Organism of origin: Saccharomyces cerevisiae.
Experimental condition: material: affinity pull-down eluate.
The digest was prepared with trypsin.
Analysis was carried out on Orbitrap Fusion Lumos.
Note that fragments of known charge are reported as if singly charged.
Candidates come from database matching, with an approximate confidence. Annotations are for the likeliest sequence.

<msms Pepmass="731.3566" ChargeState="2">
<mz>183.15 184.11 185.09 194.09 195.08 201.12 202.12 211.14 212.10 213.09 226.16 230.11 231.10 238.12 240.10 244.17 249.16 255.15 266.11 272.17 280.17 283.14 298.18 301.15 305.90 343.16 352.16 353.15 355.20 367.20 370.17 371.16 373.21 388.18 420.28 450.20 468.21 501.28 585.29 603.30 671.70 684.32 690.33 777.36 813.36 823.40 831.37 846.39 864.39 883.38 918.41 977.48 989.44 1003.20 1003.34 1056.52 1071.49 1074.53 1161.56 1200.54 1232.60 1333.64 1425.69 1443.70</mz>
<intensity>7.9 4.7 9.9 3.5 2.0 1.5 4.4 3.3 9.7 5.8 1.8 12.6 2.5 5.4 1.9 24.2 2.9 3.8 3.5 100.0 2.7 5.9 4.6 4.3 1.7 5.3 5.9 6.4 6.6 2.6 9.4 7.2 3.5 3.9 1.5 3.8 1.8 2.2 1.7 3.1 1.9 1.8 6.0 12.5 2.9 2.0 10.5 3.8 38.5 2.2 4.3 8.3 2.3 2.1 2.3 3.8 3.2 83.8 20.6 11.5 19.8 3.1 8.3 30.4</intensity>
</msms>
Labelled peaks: y2 at 244.17, y3 at 373.21, y5 at 603.30, y6 at 690.33, y7 at 777.36, y8 at 864.39, y9 at 977.48, y10 at 1074.53, y11 at 1161.56, y12 at 1232.60, y13 at 1333.64, b2 at 230.11, b3 at 301.15, b4 at 388.18, y2-H2O at 226.16, y3-H2O at 355.20, y5-H2O at 585.29, y8-H2O at 846.39, y10-H2O at 1056.52, b2-H2O at 212.10, b2-NH3 at 213.09, b3-H2O at 283.14, b4-H2O at 370.17, b4-NH3 at 371.16, b5-NH3 at 468.21, b11-H2O at 1071.49, b12-H2O at 1200.54, a2 at 202.12, internal PL-CO at 183.15, internal SP at 185.09, internal LS at 201.12, internal PL at 211.14, internal TE at 231.10, internal SPL-H2O at 280.17, internal SPL at 298.18
Possible identities: {"QTASPLSSSTEEPK": "99%"}
Molecular formula: C60H100N16O26
Precursor error: -0.6 ppm
Share of listed intensity explained: 61%
Backbone bonds with an ion: 11 of 13
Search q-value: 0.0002
From protein: Cruciform DNA-recognizing protein 1 (CRP1, P38845)
Location: 437-450
Organism: Saccharomyces cerevisiae
Order not shown by the fragments: T10-E11, P13-K14